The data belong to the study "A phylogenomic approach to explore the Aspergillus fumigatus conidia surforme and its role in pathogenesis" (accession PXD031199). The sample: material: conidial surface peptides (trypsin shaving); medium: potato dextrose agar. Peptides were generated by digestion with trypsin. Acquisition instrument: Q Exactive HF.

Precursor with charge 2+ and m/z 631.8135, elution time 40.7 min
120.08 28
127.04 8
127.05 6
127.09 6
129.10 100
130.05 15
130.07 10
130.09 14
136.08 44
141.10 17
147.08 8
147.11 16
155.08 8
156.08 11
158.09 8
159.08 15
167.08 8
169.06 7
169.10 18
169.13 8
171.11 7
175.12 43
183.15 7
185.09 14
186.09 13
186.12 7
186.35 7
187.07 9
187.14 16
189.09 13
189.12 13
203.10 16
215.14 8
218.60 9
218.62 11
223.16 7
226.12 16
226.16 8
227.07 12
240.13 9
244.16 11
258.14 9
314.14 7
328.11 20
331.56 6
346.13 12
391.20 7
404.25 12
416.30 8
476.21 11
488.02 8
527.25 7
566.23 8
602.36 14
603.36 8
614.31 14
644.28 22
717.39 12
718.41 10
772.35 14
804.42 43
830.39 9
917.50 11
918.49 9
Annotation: 130.05 = b1 | 158.09 = y1-NH3 | 175.12 = y1 | 227.07 = b2-H2O | 328.11 = b3-H2O | 346.13 = b3 | 416.30 = y3 | 602.36 = y5 | 717.39 = y6 | 804.42 = y7 | 917.50 = y8
Assignment: (ac)-SDTLSDADKIR
Match probability: 50%
Other possibilities: (ac)-SDTLSDADKLR [50%]
These differ only by I and L, which have the same mass.
Neutral mass: 1261.612 Da